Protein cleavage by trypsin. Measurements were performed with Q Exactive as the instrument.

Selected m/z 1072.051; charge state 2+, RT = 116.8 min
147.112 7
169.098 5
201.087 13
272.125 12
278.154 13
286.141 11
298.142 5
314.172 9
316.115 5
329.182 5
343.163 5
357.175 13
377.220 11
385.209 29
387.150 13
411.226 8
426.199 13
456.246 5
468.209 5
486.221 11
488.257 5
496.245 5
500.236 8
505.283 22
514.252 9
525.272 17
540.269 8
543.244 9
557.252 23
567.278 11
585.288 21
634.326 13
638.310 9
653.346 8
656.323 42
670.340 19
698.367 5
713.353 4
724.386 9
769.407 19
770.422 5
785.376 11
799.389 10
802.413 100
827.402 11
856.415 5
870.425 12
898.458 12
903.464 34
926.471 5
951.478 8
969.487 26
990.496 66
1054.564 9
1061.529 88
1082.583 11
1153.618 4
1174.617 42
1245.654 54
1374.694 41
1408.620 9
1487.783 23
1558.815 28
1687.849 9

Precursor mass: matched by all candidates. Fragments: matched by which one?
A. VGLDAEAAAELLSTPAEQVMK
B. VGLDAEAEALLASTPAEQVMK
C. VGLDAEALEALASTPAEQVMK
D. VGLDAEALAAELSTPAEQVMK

The peptide is VGLDAEALEALASTPAEQVMK (C).

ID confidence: 99%
Identified fragments: [(147.112, "y1"), (278.154, "y2"), (377.220, "y3"), (505.283, "y4"), (634.326, "y5"), (802.413, "y7"), (903.464, "y8"), (990.496, "y9"), (1061.529, "y10"), (1174.617, "y11"), (1245.654, "y12"), (1374.694, "y13"), (1487.783, "y14"), (1558.815, "y15"), (1687.849, "y16"), (385.209, "b4"), (456.246, "b5"), (585.288, "b6"), (656.323, "b7"), (769.407, "b8"), (898.458, "b9"), (969.487, "b10"), (1082.583, "b11"), (1153.618, "b12"), (488.257, "y4-NH3"), (785.376, "y7-NH3"), (567.278, "b6-H2O"), (638.310, "b7-H2O"), (951.478, "b10-H2O"), (169.098, "internal-PA"), (201.087, "internal-AE"), (272.125, "internal-AEA"), (286.141, "internal-GLD"), (298.142, "internal-PAE"), (314.172, "internal-EAL"), (316.115, "internal-DAE"), (357.175, "internal-EQV"), (387.150, "internal-DAEA"), (426.199, "internal-PAEQ")]